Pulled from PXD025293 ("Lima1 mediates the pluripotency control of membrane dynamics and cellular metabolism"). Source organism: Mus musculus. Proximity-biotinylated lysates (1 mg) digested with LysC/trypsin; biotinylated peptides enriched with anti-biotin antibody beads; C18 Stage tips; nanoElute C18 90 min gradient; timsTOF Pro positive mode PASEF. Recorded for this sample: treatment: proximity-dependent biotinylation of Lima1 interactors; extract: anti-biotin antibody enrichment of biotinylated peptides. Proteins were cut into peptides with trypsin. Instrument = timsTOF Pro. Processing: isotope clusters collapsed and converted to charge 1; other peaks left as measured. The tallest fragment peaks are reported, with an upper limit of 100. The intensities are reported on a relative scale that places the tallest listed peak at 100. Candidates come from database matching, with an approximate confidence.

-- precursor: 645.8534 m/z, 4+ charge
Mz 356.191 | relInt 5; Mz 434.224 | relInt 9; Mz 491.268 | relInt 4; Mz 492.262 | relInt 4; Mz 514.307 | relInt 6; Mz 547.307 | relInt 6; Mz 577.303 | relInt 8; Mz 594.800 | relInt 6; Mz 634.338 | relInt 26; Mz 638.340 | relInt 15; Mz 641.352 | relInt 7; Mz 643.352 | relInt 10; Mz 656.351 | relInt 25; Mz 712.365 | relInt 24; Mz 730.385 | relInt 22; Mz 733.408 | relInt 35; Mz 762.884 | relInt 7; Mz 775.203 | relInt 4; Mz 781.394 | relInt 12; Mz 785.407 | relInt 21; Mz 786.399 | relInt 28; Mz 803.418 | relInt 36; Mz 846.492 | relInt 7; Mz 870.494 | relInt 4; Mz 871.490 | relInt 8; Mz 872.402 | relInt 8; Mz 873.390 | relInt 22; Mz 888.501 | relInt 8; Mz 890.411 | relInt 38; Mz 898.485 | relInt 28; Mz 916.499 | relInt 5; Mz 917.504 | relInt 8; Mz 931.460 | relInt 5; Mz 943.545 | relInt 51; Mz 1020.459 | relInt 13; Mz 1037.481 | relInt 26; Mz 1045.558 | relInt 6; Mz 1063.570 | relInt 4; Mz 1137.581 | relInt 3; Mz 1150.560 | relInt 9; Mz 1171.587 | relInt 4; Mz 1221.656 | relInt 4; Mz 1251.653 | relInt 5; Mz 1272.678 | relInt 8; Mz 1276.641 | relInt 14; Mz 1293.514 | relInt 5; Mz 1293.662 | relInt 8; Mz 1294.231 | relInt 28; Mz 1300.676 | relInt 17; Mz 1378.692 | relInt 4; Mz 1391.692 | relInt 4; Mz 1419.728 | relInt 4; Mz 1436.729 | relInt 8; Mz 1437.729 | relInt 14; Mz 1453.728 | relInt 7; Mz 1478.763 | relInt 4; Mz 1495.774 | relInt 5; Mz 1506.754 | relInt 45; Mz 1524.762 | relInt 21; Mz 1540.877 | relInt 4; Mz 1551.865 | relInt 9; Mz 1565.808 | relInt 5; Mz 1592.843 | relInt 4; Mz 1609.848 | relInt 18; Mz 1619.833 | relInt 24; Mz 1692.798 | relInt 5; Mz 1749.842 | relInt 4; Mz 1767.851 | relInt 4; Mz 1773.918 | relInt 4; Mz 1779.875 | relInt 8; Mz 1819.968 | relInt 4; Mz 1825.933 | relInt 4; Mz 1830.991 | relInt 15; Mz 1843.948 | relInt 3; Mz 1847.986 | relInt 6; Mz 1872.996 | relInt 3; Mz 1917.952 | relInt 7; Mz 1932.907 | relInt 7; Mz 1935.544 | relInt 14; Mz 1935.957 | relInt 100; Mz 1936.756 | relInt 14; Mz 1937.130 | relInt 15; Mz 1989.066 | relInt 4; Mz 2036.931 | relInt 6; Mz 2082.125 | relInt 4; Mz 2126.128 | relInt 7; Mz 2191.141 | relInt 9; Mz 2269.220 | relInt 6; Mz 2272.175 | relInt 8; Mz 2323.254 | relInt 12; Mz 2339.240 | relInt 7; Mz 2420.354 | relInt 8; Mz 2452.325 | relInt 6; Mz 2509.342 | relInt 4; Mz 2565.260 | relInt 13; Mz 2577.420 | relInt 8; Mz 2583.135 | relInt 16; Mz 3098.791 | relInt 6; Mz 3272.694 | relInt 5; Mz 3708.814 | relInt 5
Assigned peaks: 434.22 [y4]; 547.31 [y5]; 634.34 [y6]; 733.41 [y7]; 846.49 [y8]; 943.55 [y9]; 1551.87 [y15]; 1989.07 [y19]; 2126.13 [y20]; 1063.57 [y20²⁺]; 2339.24 [y22]; 2452.33 [y23]; 2509.34 [y24]; 356.19 [b4]; 1300.68 [b13]; 1437.73 [b14]; 1524.76 [b15]; 762.88 [b15²⁺]; 1847.99 [b18]; 1419.73 [b14-H2O]; 1506.75 [b15-H2O]; 1619.83 [b16-H2O]; 1272.68 [a13]; 641.35 [precursor-H2O⁴⁺]
Suggested sequence: AGLNVHNSHVTGLHSLPIVSITADK
How sure: secure
Modifications: none
Bonds covered: 16 of 24
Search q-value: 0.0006
Observed mass: 2579.384 Da